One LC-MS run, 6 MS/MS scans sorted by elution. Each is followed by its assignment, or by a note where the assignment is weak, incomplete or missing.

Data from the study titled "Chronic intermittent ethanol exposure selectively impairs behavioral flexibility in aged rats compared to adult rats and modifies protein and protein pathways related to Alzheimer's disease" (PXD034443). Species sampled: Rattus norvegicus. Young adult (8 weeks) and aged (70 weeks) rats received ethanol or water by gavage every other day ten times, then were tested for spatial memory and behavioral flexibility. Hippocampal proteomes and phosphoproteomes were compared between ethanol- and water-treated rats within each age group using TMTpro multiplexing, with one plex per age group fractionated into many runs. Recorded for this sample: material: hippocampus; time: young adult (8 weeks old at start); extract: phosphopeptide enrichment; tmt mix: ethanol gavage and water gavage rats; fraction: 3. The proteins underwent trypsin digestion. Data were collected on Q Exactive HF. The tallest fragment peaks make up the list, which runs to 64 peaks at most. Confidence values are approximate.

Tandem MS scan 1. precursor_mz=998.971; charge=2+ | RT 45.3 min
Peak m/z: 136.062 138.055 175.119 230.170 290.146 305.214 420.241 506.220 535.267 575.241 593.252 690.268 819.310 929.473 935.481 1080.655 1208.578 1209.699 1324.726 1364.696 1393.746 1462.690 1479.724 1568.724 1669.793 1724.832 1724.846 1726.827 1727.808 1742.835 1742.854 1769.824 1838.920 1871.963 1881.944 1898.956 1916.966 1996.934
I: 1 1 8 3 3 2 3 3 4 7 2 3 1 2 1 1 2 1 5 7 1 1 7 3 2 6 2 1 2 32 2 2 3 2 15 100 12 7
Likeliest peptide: (tmtpro)-DDLK(tmtpro)EDS(ph)SEDR
Conf.: near certain
Cleavages seen: 8 of 10 | Species: Rattus norvegicus
Annotated peaks:
175.119 → y1+
290.146 → y2+
506.220 → y4+
420.241 → b1+
535.267 → b2+
1080.655 → b4+
1209.699 → b5+
1324.726 → b6+
575.241 → y5-H3PO4+
690.268 → y6-H3PO4+
819.310 → y7-H3PO4+
1364.696 → y9-H3PO4+
1479.724 → y10-H3PO4+
1393.746 → b7-H3PO4+
1724.846 → b10-H3PO4+
1996.934 → parent+
305.214 → intact tag

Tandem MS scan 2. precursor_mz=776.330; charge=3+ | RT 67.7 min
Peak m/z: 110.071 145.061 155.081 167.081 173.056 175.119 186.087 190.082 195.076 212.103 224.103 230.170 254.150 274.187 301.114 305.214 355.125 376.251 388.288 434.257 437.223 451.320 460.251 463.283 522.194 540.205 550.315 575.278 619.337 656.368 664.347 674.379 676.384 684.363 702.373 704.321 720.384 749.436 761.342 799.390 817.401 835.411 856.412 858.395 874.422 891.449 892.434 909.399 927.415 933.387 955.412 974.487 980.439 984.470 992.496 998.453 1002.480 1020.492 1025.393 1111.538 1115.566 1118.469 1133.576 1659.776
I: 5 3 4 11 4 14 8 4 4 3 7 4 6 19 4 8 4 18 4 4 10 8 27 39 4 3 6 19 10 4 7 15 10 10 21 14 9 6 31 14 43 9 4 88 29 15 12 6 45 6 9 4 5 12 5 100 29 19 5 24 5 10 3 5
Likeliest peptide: (tmtpro)-ASSS(ph)TDGQLAS(ph)PGEN(deam)GEVR
Conf.: very likely
Cleavages seen: 13 of 18 | Species: Rattus norvegicus
Annotated peaks:
175.119 → y1+
274.187 → y2+
460.251 → y4+
575.278 → y5+
704.321 → y6+
761.342 → y7+
858.395 → y8+
1025.393 → y9+
376.251 → b1+
463.283 → b2+
550.315 → b3+
933.387 → b6+
1118.469 → b8+
927.415 → y9-H3PO4+
998.453 → y10-H3PO4+
540.205 → y10-NH3++
1111.538 → y11-H3PO4+
619.337 → b4-H3PO4+
720.384 → b5-H3PO4+
835.411 → b6-H3PO4+
892.434 → b7-H3PO4+
1020.492 → b8-H3PO4+
1133.576 → b9-H3PO4+
145.061 → int. DG-CO
155.081 → int. PG
173.056 → int. DG
186.087 → int. GQ
301.114 → int. DGQ
305.214 → intact tag

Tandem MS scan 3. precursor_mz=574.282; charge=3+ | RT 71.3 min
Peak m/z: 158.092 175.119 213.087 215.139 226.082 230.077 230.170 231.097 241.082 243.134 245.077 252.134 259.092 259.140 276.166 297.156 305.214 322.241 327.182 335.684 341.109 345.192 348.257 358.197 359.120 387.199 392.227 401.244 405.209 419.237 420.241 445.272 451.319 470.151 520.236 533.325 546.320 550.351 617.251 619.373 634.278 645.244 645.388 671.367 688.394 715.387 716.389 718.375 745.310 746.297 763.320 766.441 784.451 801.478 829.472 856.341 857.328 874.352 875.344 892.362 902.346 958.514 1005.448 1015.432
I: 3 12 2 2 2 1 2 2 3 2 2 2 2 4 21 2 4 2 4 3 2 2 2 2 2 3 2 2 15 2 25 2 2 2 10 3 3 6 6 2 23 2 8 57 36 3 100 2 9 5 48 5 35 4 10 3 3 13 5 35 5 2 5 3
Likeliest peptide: (tmtpro)-DIS(-h2o)NLEENDETR
Conf.: very likely
Cleavages seen: 10 of 11 | Species: Rattus norvegicus
Annotated peaks:
175.119 → y1+
276.166 → y2+
405.209 → y3+
520.236 → y4+
634.278 → y5+
763.320 → y6+
892.362 → y7+
1005.448 → y8+
420.241 → b1+
533.325 → b2+
716.389 → b4+
829.472 → b5+
958.514 → b6+
158.092 → y1-NH3+
259.140 → y2-NH3+
387.199 → y3-H2O+
617.251 → y5-NH3+
745.310 → y6-H2O+
746.297 → y6-NH3+
874.352 → y7-H2O+
875.344 → y7-NH3+
688.394 → a4+
801.478 → a5+
213.087 → int. ET-H2O
215.139 → int. LE-CO
230.077 → int. ND
231.097 → int. ET
241.082 → int. EE-H2O
243.134 → int. LE
245.077 → int. DE
259.092 → int. EE
297.156 → int. IS(-h2o)N
341.109 → int. END-H2O
359.120 → int. END
305.214 → intact tag

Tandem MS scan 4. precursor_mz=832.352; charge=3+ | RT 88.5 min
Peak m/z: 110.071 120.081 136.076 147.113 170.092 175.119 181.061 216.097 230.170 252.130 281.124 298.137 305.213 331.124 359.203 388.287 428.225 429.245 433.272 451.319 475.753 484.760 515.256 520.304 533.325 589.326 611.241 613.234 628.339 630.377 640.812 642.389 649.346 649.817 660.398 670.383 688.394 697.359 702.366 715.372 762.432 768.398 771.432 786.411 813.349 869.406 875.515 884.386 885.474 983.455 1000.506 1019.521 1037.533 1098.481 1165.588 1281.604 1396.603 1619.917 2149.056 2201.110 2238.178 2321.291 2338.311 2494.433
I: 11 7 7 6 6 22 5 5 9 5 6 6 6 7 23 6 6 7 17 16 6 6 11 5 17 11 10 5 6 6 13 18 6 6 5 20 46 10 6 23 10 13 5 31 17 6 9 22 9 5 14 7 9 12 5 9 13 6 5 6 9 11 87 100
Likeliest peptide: (tmtpro)-QSS(ph)VT(ph)SQSQDVASLSS(ph)PSR
Conf.: toss-up
Also possible: (tmtpro)-QSS(ph)VTS(ph)QSQDVASLSS(ph)PSR [long shot]; (tmtpro)-QSS(ph)VTSQS(ph)QDVASLSS(ph)PSR [long shot]
Species: Rattus norvegicus
Annotated peaks (top candidate):
175.119 → y1+
359.203 → y3+
613.234 → y5+
813.349 → y7+
884.386 → y8+
983.455 → y9+
1098.481 → y10+
433.272 → b1+
520.304 → b2+
428.225 → y4-H3PO4+
515.256 → y5-H3PO4+
628.339 → y6-H3PO4+
715.372 → y7-H3PO4+
786.411 → y8-H3PO4+
885.474 → y9-H3PO4+
1000.506 → y10-H3PO4+
589.326 → b3-H3PO4+
688.394 → b4-H3PO4+
869.406 → b5-H3PO4+
331.124 → int. SQD
305.213 → intact tag

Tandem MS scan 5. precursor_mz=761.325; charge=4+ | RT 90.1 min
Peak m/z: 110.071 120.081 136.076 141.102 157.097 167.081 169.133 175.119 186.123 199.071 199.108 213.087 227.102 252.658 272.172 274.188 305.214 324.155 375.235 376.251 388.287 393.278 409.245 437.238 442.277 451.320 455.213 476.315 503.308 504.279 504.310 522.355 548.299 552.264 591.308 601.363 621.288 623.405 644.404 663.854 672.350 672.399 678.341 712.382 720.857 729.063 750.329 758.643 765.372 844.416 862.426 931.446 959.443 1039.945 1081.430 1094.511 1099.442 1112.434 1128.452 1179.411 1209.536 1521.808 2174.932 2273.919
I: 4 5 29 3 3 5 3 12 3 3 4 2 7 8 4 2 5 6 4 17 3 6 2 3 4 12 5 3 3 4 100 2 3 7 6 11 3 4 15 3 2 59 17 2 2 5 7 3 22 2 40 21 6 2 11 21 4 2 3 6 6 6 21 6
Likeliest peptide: (tmtpro)-AQPAPPELNS(ph)ESEDYS(ph)PSSSETVR as its M+1 isotope
Conf.: toss-up
Also possible: (tmtpro)-AQPAPPELNSES(ph)EDYS(ph)PSSSETVR as its M+1 isotope [toss-up]
Species: Rattus norvegicus
Annotated peaks (top candidate):
175.119 → y1+
274.188 → y2+
375.235 → y3+
504.279 → y4+
591.308 → y5+
678.341 → y6+
765.372 → y7+
862.426 → y8+
376.251 → b1+
504.310 → b2+
601.363 → b3+
672.399 → b4+
844.416 → y8-H2O+
931.446 → y9-H3PO4+
1094.511 → y10-H3PO4+
1209.536 → y11-H3PO4+
476.315 → a2+
644.404 → a4+
199.108 → int. PE-CO
227.102 → int. PE
324.155 → int. PPE
437.238 → int. PPEL
136.076 → Imm-Y
305.214 → intact tag

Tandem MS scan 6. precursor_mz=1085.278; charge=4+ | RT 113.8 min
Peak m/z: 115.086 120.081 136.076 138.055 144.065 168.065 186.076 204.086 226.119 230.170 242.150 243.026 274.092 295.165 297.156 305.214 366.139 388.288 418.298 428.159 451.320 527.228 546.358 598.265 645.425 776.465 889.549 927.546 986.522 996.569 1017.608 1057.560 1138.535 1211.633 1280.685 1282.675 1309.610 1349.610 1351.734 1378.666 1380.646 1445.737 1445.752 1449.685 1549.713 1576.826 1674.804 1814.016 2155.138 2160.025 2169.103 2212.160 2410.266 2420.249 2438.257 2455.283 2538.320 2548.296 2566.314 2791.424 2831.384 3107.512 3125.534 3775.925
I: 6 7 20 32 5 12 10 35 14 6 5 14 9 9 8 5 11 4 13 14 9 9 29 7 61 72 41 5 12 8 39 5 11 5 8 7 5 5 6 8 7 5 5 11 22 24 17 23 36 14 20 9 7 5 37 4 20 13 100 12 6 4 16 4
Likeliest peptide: (tmtpro)-LQVMIQPSEDIVRPEN(deam)GPEQPQAGS(ph)SAS(ph)K(tmtpro)EAYI
Conf.: very likely
Cleavages seen: 15 of 32 | Species: Rattus norvegicus
Annotated peaks:
295.165 → y2+
927.546 → y5+
418.298 → b1+
546.358 → b2+
645.425 → b3+
776.465 → b4+
889.549 → b5+
1017.608 → b6+
1445.752 → b10+
1814.016 → b13+
2155.138 → b16+
2212.160 → b17+
2438.257 → b19+
2566.314 → b20+
2791.424 → b22+
996.569 → y6-H3PO4+
1378.666 → y10-H3PO4+
1449.685 → y11-H3PO4+
1674.804 → y13-H3PO4+
2420.249 → b19-H2O+
2548.296 → b20-H2O+
2410.266 → a19+
2538.320 → a20+
226.119 → int. QP
242.150 → int. IQ
297.156 → int. PQA
136.076 → Imm-Y
305.214 → intact tag